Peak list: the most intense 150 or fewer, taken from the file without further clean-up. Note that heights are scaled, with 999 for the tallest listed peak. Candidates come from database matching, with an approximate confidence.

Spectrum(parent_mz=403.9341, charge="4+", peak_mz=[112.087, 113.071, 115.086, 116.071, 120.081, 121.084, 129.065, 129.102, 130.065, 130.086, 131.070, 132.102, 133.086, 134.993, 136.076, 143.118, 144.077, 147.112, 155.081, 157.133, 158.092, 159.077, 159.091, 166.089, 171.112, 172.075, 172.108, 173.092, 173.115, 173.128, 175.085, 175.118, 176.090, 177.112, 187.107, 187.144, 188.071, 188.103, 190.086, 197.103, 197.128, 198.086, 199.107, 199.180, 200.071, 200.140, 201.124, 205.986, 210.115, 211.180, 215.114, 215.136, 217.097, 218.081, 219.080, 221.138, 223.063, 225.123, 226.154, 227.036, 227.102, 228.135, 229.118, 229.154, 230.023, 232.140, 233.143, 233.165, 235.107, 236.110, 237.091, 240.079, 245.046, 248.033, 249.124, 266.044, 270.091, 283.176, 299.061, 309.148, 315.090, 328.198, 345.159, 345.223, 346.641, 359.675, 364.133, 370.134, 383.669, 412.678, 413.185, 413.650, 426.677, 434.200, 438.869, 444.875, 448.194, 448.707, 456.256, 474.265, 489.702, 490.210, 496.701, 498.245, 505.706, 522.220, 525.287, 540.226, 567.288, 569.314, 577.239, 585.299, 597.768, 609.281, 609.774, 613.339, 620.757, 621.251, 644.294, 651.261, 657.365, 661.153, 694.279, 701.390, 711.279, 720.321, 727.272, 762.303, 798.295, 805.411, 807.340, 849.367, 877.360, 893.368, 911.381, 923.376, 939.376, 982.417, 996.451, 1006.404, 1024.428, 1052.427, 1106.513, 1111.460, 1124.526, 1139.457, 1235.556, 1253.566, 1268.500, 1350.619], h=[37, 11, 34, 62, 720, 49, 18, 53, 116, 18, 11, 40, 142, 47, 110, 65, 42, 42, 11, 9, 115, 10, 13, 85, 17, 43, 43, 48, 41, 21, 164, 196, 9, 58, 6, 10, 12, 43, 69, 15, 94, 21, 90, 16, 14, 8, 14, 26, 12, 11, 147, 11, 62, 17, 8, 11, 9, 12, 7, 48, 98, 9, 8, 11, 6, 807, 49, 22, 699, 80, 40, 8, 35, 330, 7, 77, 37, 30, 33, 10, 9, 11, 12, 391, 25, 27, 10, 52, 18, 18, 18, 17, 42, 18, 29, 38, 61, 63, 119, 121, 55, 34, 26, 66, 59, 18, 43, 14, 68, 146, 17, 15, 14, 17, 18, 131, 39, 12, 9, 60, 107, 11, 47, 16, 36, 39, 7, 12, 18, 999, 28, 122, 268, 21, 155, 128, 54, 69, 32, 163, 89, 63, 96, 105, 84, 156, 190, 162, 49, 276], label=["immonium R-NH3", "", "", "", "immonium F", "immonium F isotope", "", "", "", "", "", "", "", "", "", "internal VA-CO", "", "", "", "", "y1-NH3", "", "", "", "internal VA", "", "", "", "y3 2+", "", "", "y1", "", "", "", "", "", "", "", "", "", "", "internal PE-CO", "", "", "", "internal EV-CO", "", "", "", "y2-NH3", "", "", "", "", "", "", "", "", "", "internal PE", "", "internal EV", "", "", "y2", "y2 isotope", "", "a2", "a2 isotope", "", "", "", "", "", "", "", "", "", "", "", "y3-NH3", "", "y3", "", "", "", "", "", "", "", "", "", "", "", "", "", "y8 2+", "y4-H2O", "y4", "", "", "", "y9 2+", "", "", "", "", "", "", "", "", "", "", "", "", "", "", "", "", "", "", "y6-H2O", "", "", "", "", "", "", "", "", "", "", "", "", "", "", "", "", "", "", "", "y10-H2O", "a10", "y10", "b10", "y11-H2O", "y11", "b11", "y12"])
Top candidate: DFPEEVAIAEELGR + a calcium ion in place of two protons (+37.947 Da) (site open)
Confidence: very likely
Taxon: Mus musculus
Observed mass: 1611.707 Da

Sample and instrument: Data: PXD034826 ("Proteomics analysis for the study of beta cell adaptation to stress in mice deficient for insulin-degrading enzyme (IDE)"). Species: Mus musculus. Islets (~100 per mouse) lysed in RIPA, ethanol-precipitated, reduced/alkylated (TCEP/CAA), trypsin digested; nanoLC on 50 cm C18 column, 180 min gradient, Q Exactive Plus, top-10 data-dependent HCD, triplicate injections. Conditions of this sample: strain: NOD; material: pancreatic islets. Digestion protease: trypsin. Fragments with a clear isotope pattern were recalculated as singly charged ions.